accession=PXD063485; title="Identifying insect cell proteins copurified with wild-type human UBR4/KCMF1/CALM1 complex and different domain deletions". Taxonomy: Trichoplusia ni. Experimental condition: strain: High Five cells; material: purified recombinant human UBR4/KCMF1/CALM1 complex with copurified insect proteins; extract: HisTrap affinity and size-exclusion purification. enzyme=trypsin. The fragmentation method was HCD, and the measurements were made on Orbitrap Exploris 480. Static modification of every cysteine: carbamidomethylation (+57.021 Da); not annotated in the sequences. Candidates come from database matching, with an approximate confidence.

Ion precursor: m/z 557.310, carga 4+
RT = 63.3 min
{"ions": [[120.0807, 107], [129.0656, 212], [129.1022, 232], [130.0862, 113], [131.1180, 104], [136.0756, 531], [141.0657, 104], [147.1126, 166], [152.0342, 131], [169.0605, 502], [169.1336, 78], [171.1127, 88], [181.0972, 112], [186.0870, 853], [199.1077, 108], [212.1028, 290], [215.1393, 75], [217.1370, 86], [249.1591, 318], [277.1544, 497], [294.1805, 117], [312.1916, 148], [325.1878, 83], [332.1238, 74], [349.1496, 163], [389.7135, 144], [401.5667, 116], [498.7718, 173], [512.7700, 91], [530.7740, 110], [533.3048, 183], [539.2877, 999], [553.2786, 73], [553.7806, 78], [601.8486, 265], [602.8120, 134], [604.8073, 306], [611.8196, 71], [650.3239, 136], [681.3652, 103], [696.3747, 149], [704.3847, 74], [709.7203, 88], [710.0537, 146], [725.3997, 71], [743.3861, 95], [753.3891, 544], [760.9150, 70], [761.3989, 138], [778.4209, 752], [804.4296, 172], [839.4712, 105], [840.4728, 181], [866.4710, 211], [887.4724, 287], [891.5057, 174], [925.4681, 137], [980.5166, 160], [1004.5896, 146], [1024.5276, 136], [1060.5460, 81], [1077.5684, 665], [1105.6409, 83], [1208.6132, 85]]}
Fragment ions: 147.1126 [y(1)] | 681.3652 [y(5)] | 778.4209 [y(6)] | 389.7135 [y(6)(2+)] | 891.5057 [y(7)] | 1004.5896 [y(8)] | 1105.6409 [y(9)] | 601.8486 [y(10)(2+)] | 401.5667 [y(10)(3+)] | 709.7203 [y(18)(3+)] | 887.4724 [b(8)] | 1024.5276 [b(9)] | 512.7700 [b(9)(2+)] | 611.8196 [b(11)(2+)] | 129.1022 [y(1)-18] | 130.0862 [y(1)-17] | 761.3989 [y(6)-17] | 602.8120 [b(11)-18(2+)] | 294.1805 [int(PTL-18)] | 312.1916 [int(PTL)] | 120.0807 [imm(F)] | 136.0756 [imm(Y)] | 710.0537 [y(18)(3+) M+1]
Top candidate: VNDVRFVGHPTLLPYRTNK
Match confidence: confident, 99%
Mods: none | Calculated monoisotopic mass: 2225.2069 Da | Intensity explained: 33% | Bond coverage: 9 of 18 | Order not shown by the fragments: N2-G8, Y15-N18